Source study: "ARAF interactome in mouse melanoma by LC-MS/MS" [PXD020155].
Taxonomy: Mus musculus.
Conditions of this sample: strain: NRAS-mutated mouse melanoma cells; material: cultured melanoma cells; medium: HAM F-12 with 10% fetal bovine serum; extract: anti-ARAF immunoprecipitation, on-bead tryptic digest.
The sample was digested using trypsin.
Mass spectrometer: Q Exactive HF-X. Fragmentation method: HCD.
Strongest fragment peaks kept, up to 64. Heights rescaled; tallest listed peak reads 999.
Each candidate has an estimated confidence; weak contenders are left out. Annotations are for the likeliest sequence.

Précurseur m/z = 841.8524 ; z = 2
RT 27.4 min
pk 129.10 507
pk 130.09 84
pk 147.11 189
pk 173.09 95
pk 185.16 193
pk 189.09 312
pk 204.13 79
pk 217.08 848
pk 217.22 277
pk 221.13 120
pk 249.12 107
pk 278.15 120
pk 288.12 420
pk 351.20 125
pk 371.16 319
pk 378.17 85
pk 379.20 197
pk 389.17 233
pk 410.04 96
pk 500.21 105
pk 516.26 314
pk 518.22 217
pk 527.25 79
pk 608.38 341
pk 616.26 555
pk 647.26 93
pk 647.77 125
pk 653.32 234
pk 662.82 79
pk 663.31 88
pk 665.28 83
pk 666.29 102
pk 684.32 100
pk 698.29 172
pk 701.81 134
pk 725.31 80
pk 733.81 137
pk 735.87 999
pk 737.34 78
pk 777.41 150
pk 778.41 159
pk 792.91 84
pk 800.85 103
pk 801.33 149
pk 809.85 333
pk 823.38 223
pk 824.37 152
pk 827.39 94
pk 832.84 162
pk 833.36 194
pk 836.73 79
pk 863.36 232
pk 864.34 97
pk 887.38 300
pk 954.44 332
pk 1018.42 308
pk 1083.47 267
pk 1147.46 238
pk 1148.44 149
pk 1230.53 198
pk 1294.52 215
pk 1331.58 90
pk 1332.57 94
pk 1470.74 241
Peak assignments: {"y1": 147.11, "y2": 278.15, "y3": 379.20, "y4": 516.26, "y5": 653.32, "y7": 887.38, "y8": 1018.42, "y9": 1147.46, "y10": 1294.52, "y10 2+": 647.77, "y11 2+": 698.29, "y12 2+": 733.81, "b2": 217.08, "b3": 288.12, "b4": 389.17, "b6": 665.28, "y1-H2O": 129.10, "y1-NH3": 130.09, "y7-CH4SO": 823.38, "y9-CH4SO": 1083.47, "y10-CH4SO": 1230.53, "y11-CH4SO": 1331.58, "y11-CH4SO 2+": 666.29, "y12-CH4SO 2+": 701.81, "b4-H2O": 371.16, "b5-H2O": 518.22, "b6-H2O": 647.26, "a2": 189.09, "parent-CH4SO 2+": 809.85, "parent-H2O 2+": 832.84, "AT internal": 173.09, "TF-CO internal": 221.13, "TF internal": 249.12, "TFE internal": 378.17}
Suggested sequence: SEATFEMSM[Oxidation]HHTMK (98%)
Theoretical neutral mass: 1681.6898 Da
Precursor mass error: +0.2 ppm
Cleavages seen: 11 of 13
From protein: E3 ubiquitin-protein ligase MYCBP2 (Mycbp2, Q7TPH6)
Organism: Mus musculus
Precursor neutral mass: 1681.690 Da